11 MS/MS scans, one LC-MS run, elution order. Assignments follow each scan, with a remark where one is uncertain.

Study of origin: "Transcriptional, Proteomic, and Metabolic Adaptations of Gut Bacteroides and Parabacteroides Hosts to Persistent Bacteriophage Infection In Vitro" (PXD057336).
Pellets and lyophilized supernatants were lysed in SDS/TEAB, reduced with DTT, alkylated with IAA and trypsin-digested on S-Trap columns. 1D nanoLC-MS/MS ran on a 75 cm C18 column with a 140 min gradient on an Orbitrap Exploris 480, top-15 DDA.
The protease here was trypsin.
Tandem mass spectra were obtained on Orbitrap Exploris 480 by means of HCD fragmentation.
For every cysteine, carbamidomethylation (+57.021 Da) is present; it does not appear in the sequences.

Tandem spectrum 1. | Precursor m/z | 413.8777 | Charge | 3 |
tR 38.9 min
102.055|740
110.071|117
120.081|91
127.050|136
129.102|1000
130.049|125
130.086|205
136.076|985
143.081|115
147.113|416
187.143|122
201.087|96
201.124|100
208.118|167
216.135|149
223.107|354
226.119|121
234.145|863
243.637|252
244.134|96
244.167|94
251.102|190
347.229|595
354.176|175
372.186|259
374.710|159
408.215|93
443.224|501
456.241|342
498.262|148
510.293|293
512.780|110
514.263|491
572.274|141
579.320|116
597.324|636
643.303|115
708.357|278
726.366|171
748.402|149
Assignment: GDKAAAESYLSK
Probability correct: 99%
Theoretical neutral mass: 1238.6143 Da
Share of listed intensity explained: 77%
Observed mass: 1238.611 Da
Assigned peaks: [(147.113, "y1 +K"), (234.145, "y2 +S"), (347.229, "y3 +L"), (510.293, "y4 +Y"), (597.324, "y5 +S"), (726.366, "y6 +E"), (372.186, "b4"), (443.224, "b5 +A"), (514.263, "b6 +A"), (643.303, "b7 +E"), (129.102, "y1-H2O"), (130.086, "y1-NH3"), (216.135, "y2-H2O"), (708.357, "y6-H2O"), (354.176, "b4-H2O"), (143.081, "internal AA"), (201.087, "internal AE"), (201.124, "internal LS"), (223.107, "internal SY-CO"), (251.102, "internal SY"), (102.055, "immonium E"), (136.076, "immonium Y")]

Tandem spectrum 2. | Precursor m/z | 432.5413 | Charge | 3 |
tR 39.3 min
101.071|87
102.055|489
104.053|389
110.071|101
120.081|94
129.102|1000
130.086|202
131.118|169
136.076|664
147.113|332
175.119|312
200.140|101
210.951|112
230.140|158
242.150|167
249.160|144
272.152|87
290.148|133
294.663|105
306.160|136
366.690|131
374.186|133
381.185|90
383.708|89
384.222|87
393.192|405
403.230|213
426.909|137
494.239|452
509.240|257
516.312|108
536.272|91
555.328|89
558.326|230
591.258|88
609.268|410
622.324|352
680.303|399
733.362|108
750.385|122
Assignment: MKNIEADTSMR
Probability correct: 99%
Theoretical neutral mass: 1294.6010 Da
Share of listed intensity explained: 36%
Observed mass: 1294.602 Da
Assigned peaks: [(175.119, "y1 +R"), (306.160, "y2 +M"), (393.192, "y3 +S"), (494.239, "y4 +T"), (609.268, "y5 +D"), (680.303, "y6 +A"), (374.186, "b3 +MKN"), (591.258, "y5-H2O"), (102.055, "immonium E"), (104.053, "immonium M")]

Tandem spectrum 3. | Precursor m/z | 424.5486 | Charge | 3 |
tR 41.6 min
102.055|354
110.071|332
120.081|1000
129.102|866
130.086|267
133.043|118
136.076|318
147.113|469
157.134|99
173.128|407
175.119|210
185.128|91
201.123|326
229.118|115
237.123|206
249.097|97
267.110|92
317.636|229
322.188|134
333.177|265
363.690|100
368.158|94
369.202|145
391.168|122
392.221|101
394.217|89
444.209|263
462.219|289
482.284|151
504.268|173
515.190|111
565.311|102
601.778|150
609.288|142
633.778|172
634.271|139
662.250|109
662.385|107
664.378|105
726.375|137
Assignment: TYM(+15.99)IDKTVER
Probability correct: 60%
Observed mass: 1270.624 Da
Assigned peaks: [(175.119, "y1 +R"), (504.268, "y4 +TVE"), (237.123, "a2"), (102.055, "immonium E"), (136.076, "immonium Y")]
Apparently also in the isolation window: TEHM(+15.99)FFEGEK/3 at m/z 424.18, with y1 147.113, y3 333.177, b3 368.158, y4 462.219, b4 515.190, y5 609.288

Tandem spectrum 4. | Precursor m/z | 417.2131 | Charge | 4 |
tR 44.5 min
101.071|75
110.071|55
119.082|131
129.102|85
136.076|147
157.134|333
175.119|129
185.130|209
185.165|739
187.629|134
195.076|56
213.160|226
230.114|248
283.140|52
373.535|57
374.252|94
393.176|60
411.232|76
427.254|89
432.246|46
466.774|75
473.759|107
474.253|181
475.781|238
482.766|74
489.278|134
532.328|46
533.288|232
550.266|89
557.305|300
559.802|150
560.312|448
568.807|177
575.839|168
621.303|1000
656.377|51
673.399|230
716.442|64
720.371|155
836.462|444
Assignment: DNYPDQFIIADAKR
Probability correct: 90%
Theoretical neutral mass: 1664.8158 Da
Share of listed intensity explained: 19%
Protein: Orotidine 5'-phosphate decarboxylase (pyrF, A0AAW4T3X1)
Observed mass: 1664.823 Da
Assigned peaks: [(175.119, "y1 +R"), (374.252, "y3 +AK"), (187.629, "y3++"), (489.278, "y4 +D"), (560.312, "y5 +A"), (673.399, "y6 +I"), (656.377, "y6-NH3"), (101.071, "immonium Q"), (136.076, "immonium Y")]

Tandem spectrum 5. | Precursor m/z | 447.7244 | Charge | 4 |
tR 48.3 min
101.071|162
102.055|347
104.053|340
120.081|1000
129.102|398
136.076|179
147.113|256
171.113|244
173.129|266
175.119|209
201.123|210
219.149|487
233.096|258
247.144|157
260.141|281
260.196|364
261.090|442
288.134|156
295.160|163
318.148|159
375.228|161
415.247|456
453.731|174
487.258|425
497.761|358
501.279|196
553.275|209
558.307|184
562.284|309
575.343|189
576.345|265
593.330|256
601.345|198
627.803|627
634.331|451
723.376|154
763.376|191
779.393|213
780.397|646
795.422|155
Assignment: FVTWMEAQGHNPSKR
Probability correct: 90%
Theoretical neutral mass: 1786.8573 Da
Share of listed intensity explained: 40%
Observed mass: 1786.868 Da
Assigned peaks: [(175.119, "y1 +R"), (601.345, "y5"), (795.422, "y7 +GH"), (497.761, "y9++ +AQ"), (562.284, "y10++ +E"), (627.803, "y11++ +M"), (247.144, "b2 +FV"), (453.731, "y8-NH3++"), (553.275, "y10-H2O++"), (219.149, "a2"), (101.071, "immonium Q"), (102.055, "immonium E"), (104.053, "immonium M"), (120.081, "immonium F")]

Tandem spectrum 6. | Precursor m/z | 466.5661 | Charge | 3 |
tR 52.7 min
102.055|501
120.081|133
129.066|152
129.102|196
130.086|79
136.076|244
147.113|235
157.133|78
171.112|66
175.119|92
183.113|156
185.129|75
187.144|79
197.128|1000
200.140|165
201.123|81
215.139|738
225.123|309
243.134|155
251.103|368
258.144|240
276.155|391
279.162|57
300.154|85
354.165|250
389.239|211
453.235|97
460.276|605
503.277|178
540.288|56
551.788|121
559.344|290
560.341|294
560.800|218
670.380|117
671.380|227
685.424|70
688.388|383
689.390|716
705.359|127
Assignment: DYNSTFIPERR
Probability correct: 90%
Theoretical neutral mass: 1396.6735 Da
Share of listed intensity explained: 18%
Observed mass: 1396.676 Da
Assigned peaks: [(175.119, "y1 +R"), (279.162, "y4++ +PER"), (503.277, "y8++"), (540.288, "y4-NH3"), (551.788, "y9-NH3++"), (251.103, "a2"), (102.055, "immonium E"), (120.081, "immonium F"), (136.076, "immonium Y")]

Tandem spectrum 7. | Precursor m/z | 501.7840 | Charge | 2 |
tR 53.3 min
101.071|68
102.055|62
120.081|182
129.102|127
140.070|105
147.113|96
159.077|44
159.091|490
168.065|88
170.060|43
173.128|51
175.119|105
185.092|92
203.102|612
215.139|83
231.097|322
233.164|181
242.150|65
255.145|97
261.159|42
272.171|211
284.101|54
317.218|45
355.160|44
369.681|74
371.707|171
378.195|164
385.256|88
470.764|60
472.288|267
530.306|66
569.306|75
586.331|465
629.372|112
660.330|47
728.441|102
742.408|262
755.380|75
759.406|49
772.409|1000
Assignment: IFPEQLQK
Probability correct: 85%
Theoretical neutral mass: 1001.5546 Da
Share of listed intensity explained: 19%
Observed mass: 1001.553 Da
Assigned peaks: [(147.113, "y1 +K"), (742.408, "y6"), (371.707, "y6++"), (261.159, "b2 +IF"), (129.102, "y1-H2O"), (233.164, "a2"), (101.071, "immonium Q"), (102.055, "immonium E"), (120.081, "immonium F")]
Apparently also in the isolation window: TEWNSLPR/2 at m/z 501.75, with y1 175.119, b2 231.097, y2 272.171, y3 385.256, y4 472.288, y5 586.331, y6 772.409

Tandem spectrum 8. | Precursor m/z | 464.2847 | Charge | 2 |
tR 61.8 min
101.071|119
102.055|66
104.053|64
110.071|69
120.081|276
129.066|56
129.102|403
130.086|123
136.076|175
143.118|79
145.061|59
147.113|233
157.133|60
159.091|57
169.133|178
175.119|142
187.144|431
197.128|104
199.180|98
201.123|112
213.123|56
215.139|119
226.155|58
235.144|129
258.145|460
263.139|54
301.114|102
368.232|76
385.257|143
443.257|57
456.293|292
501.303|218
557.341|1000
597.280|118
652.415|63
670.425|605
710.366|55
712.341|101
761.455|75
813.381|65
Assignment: SGLLTAPLR
Probability correct: 99%
Theoretical neutral mass: 926.5549 Da
Share of listed intensity explained: 52%
Observed mass: 926.555 Da
Assigned peaks: [(175.119, "y1 +R"), (385.257, "y3 +PL"), (456.293, "y4 +A"), (557.341, "y5 +T"), (670.425, "y6 +L"), (145.061, "b2 +SG"), (258.145, "b3 +L"), (368.232, "y3-NH3"), (652.415, "y6-H2O"), (187.144, "internal LT-CO"), (197.128, "internal LT-H2O"), (215.139, "internal LT")]

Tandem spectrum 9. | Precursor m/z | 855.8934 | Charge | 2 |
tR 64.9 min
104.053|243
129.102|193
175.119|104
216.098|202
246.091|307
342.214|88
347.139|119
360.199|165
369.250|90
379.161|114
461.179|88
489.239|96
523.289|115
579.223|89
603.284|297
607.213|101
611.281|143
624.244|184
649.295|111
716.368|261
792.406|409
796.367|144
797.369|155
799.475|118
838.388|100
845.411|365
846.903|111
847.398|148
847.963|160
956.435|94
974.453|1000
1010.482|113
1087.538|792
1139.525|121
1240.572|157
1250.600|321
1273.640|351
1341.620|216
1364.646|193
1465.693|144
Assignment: MNTNYIEELNEGQR
Probability correct: 99%
Theoretical neutral mass: 1709.7679 Da
Share of listed intensity explained: 62%
Observed mass: 1709.772 Da
Assigned peaks: [(175.119, "y1 +R"), (360.199, "y3 +GQ"), (489.239, "y4 +E"), (603.284, "y5 +N"), (716.368, "y6 +L"), (845.411, "y7 +E"), (974.453, "y8 +E"), (1087.538, "y9 +I"), (1250.600, "y10 +Y"), (1364.646, "y11 +N"), (1465.693, "y12 +T"), (246.091, "b2 +MN"), (347.139, "b3 +T"), (461.179, "b4 +N"), (624.244, "b5 +Y"), (956.435, "y8-H2O"), (607.213, "b5-NH3"), (216.098, "internal NT"), (379.161, "internal TNY"), (104.053, "immonium M")]

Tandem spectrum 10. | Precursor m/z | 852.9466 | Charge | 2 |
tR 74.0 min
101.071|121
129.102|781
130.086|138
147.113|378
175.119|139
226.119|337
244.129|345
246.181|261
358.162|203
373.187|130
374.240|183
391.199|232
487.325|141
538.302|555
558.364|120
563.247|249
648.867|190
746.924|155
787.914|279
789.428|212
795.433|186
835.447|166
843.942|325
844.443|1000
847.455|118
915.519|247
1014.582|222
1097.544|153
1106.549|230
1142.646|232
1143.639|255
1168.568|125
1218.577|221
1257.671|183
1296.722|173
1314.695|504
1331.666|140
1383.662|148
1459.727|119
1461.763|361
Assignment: DKFGNQVDELALQVK picked at isotope +1
Probability correct: 90%
Theoretical neutral mass: 1702.8890 Da
Share of listed intensity explained: 55%
Observed mass: 1703.879 Da (M+1 peak)
Assigned peaks: [(147.113, "y1 +K"), (246.181, "y2 +V"), (374.240, "y3 +Q"), (487.325, "y4 +L"), (558.364, "y5 +A"), (915.519, "y8 +DEL"), (1014.582, "y9 +V"), (1142.646, "y10 +Q"), (244.129, "b2 +DK"), (391.199, "b3 +F"), (129.102, "y1-H2O"), (130.086, "y1-NH3"), (226.119, "b2-H2O"), (373.187, "b3-H2O"), (843.942, "p-NH3++"), (358.162, "internal DEL"), (101.071, "immonium Q"), (844.443, "p-NH3++ isotope"), (1143.639, "y10 isotope")]

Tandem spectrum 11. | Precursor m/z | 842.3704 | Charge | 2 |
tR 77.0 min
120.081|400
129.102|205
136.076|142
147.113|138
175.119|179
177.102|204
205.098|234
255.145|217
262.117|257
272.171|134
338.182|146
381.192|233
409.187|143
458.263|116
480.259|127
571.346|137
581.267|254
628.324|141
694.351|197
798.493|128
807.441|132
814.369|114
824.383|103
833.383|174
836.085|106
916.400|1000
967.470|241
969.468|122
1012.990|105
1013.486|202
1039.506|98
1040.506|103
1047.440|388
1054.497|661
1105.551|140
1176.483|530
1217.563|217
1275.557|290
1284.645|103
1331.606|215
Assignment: GFGFVEMPNDEEGQK
Probability correct: 99%
Theoretical neutral mass: 1682.7246 Da
Share of listed intensity explained: 46%
Observed mass: 1682.726 Da
Assigned peaks: [(147.113, "y1 +K"), (916.400, "y8"), (1047.440, "y9 +M"), (1176.483, "y10 +E"), (1275.557, "y11 +V"), (205.098, "b2 +GF"), (262.117, "b3 +G"), (409.187, "b4 +F"), (129.102, "y1-H2O"), (177.102, "a2"), (381.192, "a4"), (120.081, "immonium F")]
Apparently also in the isolation window: FGM(+15.99)NYSCLLNEYR/2 at m/z 841.87, with y1 175.119, y2 338.182, y4 581.267, y5 694.351, y6 807.441, y7 967.470, y8 1054.497, y9 1217.563, y10 1331.606